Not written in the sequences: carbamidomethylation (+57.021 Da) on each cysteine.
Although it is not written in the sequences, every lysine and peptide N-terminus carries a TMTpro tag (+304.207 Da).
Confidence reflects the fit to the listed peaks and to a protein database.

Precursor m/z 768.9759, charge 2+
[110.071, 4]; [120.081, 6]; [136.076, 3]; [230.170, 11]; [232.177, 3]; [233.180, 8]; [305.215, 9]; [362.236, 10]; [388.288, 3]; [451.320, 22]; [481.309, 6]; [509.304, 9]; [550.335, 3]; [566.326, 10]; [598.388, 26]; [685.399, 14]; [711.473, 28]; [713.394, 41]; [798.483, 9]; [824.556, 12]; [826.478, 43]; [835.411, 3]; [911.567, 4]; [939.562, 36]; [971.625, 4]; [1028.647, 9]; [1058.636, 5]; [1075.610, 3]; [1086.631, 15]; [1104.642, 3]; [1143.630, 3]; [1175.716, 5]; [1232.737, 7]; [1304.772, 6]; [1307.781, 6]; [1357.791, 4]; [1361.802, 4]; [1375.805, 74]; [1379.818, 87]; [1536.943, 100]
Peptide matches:
1. GFGFILFK [99%]
Modified residues: only the fixed ones
Elemental formula: C65[13C]14H119N11[15N]4O15
Precursor error: +0.7 ppm
Share of listed intensity explained: 64%
Bonds covered: 7 of 7
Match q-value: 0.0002
Peak labels: 451.320 = y1 +K, 598.388 = y2 +F, 711.473 = y3 +L, 824.556 = y4 +I, 971.625 = y5 +F, 1028.647 = y6 +G, 1175.716 = y7 +F, 362.236 = b1 +G, 509.304 = b2 +F, 566.326 = b3 +G, 713.394 = b4 +F, 826.478 = b5 +I, 939.562 = b6 +L, 1086.631 = b7 +F, 481.309 = a2, 685.399 = a4, 798.483 = a5, 911.567 = a6, 1058.636 = a7, 1536.943 = parent, 120.081 = F immonium, 305.215 = tag ion

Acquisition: The sample originates from Rattus norvegicus. Sample conditions: material: hippocampus; time: aged (70 weeks old at start); tmt mix: ethanol gavage and water gavage rats; fraction: 7. The sample was digested using trypsin. Data acquired on Q Exactive HF.